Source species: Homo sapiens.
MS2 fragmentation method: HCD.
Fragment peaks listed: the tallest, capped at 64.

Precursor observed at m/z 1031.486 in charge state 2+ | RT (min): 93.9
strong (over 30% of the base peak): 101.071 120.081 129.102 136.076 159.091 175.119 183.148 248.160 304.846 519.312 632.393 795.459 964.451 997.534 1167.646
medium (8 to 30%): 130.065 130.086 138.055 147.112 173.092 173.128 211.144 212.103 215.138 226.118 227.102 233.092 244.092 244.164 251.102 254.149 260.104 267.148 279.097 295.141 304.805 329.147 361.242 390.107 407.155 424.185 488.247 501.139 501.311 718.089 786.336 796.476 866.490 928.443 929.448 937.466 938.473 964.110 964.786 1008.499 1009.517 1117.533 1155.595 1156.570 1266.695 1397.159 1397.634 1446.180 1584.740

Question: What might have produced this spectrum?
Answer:
* YDQC[Carbamidomethyl]NDVGLMAYLGTITK (prob. 99%)

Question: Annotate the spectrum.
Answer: 101.07: imm Q; 129.10: y(1)-H2O; 130.09: y(1)-NH3; 136.08: imm Y; 147.11: y(1); 248.16: y(2); 251.10: a(2); 279.10: b(2); 329.15: NDV internal; 361.24: y(3); 390.11: C[Carbamidomethyl]ND internal; 407.16: b(3); 519.31: y(5); 632.39: y(6); 795.46: y(7); 866.49: y(8); 997.53: y(9); 1167.65: y(11); 1266.70: y(12)

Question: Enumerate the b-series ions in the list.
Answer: b2 and b3.

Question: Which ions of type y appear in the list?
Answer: y1, y2, y3, y5, y6, y7, y8, y9, y11 and y12.

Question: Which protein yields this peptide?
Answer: COP9 signalosome complex subunit 6 (COPS6, Q7L5N1), residues 280 to 297.